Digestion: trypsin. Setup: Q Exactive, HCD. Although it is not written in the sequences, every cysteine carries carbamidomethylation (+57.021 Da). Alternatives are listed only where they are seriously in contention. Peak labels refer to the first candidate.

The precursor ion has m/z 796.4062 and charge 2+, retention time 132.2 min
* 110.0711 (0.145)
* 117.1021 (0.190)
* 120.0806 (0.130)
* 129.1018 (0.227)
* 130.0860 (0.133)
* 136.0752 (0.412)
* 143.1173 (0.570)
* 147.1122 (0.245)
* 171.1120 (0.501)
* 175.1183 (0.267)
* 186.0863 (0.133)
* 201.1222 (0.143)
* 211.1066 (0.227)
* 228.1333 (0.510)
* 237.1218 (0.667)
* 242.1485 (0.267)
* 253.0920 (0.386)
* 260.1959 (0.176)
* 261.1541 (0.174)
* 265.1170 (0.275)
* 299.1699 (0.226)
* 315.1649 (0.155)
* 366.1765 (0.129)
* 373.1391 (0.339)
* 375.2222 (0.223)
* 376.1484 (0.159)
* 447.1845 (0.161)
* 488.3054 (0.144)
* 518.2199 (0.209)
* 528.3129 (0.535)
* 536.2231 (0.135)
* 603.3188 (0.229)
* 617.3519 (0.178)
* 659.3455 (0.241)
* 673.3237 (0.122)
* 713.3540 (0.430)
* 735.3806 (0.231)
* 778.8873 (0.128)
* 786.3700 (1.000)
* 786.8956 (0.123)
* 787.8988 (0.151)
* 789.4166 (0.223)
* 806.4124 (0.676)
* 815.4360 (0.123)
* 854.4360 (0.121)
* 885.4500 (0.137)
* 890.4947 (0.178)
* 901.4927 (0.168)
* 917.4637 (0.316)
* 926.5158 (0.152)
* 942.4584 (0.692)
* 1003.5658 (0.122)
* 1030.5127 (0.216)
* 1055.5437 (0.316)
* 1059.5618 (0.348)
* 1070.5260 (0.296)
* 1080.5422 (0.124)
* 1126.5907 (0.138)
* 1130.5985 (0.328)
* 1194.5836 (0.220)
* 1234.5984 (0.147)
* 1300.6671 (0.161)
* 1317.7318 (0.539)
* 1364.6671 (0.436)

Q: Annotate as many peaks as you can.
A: y1 +K at 147.1122, y2 +L at 260.1959, y3 +D at 375.2222, y4 +I at 488.3054, y5 +E at 617.3519, y8 +NAV at 901.4927, y10 +GT at 1059.5618, y11 +A at 1130.5985, y13 +SM[Oxidation] at 1364.6671, b2 +VQ at 228.1333, b3 +S at 315.1649, y1-H2O at 129.1018, y1-NH3 at 130.0860, y13-CH4SO at 1300.6671, b2-NH3 at 211.1066

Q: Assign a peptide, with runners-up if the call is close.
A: VQSM[Oxidation]AGTNAVEIDLK
Posterior probability: 0.90
Runners-up: none close